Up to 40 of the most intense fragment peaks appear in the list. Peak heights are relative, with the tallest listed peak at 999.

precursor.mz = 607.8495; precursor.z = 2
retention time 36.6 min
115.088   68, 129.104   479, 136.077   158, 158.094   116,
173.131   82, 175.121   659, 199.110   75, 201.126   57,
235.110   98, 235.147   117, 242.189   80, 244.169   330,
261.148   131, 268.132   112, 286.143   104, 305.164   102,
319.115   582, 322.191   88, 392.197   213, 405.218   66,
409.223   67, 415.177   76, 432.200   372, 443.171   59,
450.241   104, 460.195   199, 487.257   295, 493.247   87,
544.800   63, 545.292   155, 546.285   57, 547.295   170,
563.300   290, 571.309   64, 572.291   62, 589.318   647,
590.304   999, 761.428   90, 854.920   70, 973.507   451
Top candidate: KLPDATEIATR (prob. 0.90)
Modified residues: none
Formula: C52H91N15O18
Precursor error: +14.6 ppm
Explained intensity: 21%
Bonds covered: 3 of 10
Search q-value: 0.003
Observed mass: 1213.684 Da
Interpreted peaks: 158.094 [y1-NH3]; 175.121 [y1]; 242.189 [b2]; 487.257 [y9 2+]; 761.428 [y7]; 973.507 [y9]

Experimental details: Sample conditions: material: bacterial cells; medium: meat simulation medium; time: exponential growth phase. Digestion enzyme: trypsin. The mass spectrometer used was Q Exactive HF-X, with HCD as the fragmentation method.